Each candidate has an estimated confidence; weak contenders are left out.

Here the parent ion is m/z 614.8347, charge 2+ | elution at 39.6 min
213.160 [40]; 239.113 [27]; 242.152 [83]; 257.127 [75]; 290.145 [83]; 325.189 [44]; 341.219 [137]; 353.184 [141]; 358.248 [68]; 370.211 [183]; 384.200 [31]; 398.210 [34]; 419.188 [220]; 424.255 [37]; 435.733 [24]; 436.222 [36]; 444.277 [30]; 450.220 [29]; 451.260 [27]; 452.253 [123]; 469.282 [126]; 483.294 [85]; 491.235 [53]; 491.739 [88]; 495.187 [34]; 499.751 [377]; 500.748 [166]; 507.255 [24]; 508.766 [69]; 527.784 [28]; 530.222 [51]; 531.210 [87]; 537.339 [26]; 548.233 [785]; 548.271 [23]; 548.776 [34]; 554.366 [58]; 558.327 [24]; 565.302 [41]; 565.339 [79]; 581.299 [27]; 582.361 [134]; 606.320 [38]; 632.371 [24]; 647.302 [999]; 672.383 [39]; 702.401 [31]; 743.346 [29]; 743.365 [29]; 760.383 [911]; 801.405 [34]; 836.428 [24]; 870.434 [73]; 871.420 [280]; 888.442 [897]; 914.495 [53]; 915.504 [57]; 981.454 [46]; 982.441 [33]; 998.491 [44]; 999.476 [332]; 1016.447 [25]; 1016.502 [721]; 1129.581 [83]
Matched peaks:
y2+ 290.145
y3+ 419.188
y4+ 548.233
y5+ 647.302
y6+ 760.383
y7+ 888.442
y8+ 1016.502
y9+ 1129.581
y9++ 565.302
b2+ 213.160
b3+ 341.219
b4+ 469.282
b5+ 582.361
y4-H2O+ 530.222
y4-NH3+ 531.210
y6-NH3+ 743.365
y7-H2O+ 870.434
y7-NH3+ 871.420
y8-H2O+ 998.491
y8-NH3+ 999.476
y8-H2O++ 499.751
b4-NH3+ 452.253
b5-NH3+ 565.339
a5+ 554.366
precursor-NH3++ 606.320
internal LQ 242.152
internal LQQ 370.211
internal LQQL 483.294
Ranked matches: {"VLQQLVEEDR": 0.99}
Calculated monoisotopic mass: 1227.6459 Da; Matched intensity: 82%; Bond coverage: 8 of 9; Protein match: Proline-rich transmembrane protein 2 (PRRT2, Q7Z6L0); Position in protein: 218-227; Measured neutral mass: 1227.655 Da

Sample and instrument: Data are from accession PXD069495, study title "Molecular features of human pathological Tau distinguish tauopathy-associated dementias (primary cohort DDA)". Sample origin: Homo sapiens. The sample: material: cerebral cortex; clinical group: Alzheimer disease; extract: sarkosyl-insoluble fraction. Proteolytic enzyme: trypsin. What were the spectra measured on? timsTOF Pro.